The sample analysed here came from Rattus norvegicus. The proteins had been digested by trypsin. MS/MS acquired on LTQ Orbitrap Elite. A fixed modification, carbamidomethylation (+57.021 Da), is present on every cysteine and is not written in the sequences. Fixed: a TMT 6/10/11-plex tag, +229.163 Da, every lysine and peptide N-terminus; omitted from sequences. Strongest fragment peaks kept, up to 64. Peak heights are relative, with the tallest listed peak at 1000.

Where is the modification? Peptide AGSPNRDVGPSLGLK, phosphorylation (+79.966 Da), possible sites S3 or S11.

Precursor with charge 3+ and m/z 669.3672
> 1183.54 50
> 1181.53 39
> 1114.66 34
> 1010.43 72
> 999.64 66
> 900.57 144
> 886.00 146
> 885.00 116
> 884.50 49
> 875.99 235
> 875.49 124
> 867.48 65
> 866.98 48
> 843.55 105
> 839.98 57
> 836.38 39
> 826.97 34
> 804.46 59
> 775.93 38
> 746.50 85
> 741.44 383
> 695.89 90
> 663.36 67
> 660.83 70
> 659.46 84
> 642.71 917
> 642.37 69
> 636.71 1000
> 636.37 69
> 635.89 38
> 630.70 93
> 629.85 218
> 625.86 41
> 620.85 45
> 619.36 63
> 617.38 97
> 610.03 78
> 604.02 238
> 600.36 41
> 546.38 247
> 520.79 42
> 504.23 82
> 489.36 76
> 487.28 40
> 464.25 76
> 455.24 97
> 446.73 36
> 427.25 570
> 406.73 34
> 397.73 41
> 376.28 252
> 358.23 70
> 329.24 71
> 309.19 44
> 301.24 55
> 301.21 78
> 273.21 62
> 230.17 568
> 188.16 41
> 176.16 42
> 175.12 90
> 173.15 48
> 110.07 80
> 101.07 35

Answer: S3 (AGS(+79.97)PNRDVGPSLGLK). For y12(2+) at 741.44, y6 at 843.55 and y7 at 900.57, S3 gives a match and placement on S11 gives none.

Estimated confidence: 0.99
Fragment annotation: 230.17 intact tag | 273.21 a1 | 301.21 b1 | 358.23 b2 | 376.28 y1 | 397.73 b6-H3PO4(2+) | 427.25 b3-H3PO4 | 455.24 b7-H3PO4(2+) | 489.36 y2 | 504.23 b7(2+) | 546.38 y3 | 635.89 y10(2+) | 636.71 p-H3PO4(3+) | 659.46 y4 | 663.36 p-H2O(3+) | 741.44 y12(2+) | 746.50 y5 | 804.46 y14-H3PO4(2+) | 843.55 y6 | 900.57 y7 | 999.64 y8 | 1114.66 y9